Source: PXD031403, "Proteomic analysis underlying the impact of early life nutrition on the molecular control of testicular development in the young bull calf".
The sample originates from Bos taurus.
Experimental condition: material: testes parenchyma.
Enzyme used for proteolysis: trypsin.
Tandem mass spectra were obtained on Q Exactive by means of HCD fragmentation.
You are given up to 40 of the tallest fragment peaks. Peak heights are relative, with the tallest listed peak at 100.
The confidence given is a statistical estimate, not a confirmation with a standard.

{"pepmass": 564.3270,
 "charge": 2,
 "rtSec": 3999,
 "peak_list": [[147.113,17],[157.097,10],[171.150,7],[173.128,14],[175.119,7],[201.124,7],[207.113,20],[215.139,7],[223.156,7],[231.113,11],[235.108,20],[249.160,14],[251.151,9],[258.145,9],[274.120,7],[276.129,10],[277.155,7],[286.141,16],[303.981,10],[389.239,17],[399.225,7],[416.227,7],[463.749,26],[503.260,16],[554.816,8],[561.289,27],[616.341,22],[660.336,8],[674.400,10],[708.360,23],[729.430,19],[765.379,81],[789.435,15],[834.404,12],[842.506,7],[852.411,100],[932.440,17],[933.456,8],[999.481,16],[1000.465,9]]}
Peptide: GVEILLSPSGR
Confidence: confident
Alternatives: none in contention
Monoisotopic mass: 1126.6346 Da | Precursor error: +4.3 ppm | Explained intensity: 18% | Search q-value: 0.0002 | Protein's organism: Bos taurus | Observed mass: 1126.639 Da | Order taken from the database: G1-V2, P8-G10
Ion assignments: 175.119 = y1 +R, 416.227 = y4 +PSG, 503.260 = y5 +S, 616.341 = y6 +L, 729.430 = y7 +L, 842.506 = y8 +I, 157.097 = b2 +GV, 286.141 = b3 +E, 399.225 = b4 +I, 258.145 = a3